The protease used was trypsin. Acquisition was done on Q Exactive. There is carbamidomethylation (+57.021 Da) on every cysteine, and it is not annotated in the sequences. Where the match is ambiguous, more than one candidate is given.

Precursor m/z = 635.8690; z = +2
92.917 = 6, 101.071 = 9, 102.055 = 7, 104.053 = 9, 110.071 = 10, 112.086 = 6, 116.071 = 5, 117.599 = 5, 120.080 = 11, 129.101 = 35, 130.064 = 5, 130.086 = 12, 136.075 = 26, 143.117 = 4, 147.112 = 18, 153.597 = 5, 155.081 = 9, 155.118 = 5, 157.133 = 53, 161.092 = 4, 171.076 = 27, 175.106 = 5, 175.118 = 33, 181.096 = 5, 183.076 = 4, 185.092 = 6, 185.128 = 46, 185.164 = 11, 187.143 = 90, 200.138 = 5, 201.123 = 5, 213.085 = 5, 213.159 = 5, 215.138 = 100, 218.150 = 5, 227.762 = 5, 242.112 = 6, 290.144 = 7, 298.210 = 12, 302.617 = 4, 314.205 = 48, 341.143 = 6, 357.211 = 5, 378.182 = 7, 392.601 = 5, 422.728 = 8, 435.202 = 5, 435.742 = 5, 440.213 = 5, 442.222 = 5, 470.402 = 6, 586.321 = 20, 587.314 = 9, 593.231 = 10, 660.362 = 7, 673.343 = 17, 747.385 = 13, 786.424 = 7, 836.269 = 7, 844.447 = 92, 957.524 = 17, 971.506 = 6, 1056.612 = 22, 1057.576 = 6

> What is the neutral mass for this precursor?
It is 1269.723 Da, since (m/z − 1.00728) × 2 gives that value.

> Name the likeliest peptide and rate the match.
TIVLPSSAVVER
Posterior probability: 0.99

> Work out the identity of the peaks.
b(2) at 215.14, y(8) at 844.45, a(2) at 187.14, b(3) at 314.21, y(1) at 175.12, y(10) at 1056.61, y(9) at 957.52, y(7) at 747.39, internal IV-CO at 185.16, y(8)++ at 422.73, immonium E at 102.06, y(6) at 660.36, internal PS at 185.09, immonium R-NH3 at 112.09, internal SAVV at 357.21, internal IV at 213.16

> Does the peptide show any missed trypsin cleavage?
Missed sites: 0.

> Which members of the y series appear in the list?
y1, y6, y7, y8, y9 and y10.